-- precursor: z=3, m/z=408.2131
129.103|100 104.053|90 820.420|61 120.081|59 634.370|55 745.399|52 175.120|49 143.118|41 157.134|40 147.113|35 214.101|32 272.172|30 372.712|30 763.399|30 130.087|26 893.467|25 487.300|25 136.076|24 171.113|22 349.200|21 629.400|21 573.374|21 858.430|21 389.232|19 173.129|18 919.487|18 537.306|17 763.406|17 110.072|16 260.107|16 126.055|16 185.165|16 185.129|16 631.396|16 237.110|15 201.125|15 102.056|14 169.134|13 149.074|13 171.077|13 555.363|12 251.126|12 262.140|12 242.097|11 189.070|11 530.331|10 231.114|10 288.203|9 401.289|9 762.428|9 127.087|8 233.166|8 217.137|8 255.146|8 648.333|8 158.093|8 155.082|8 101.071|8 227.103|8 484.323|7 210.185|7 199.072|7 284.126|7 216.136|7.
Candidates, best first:
1) ESLMQFSKPR: 99%
Chemical formula: C53H87N15O16S | Calculated mass: 1221.6176 Da | Matched intensity: 34% | Backbone bonds with an ion: 6 of 9 | Taxon: Homo sapiens | Measured neutral mass: 1221.617 Da | Order taken from the database: E1-L3, S7-K8
Marked peaks:
- 175.120: y1
- 272.172: y2
- 487.300: y4
- 634.370: y5
- 762.428: y6
- 893.467: y7
- 158.093: y1-17
- 255.146: y2-17
- 745.399: y6-17
- 372.712: y6-18^2
- 199.072: b2-18
- 102.056: a1
- 101.071: imm. Q
- 104.053: imm. M
- 120.081: imm. F

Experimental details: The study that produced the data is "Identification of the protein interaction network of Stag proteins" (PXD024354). Material from Homo sapiens was analysed. Experimental condition: strain: HCT116 RAD21-mAID-mClover OsTIR1; material: chromatin-bound protein immunoprecipitate. Digestion protease: trypsin. Acquisition instrument: Q Exactive. Fragments with a clear isotope pattern were recalculated as singly charged ions.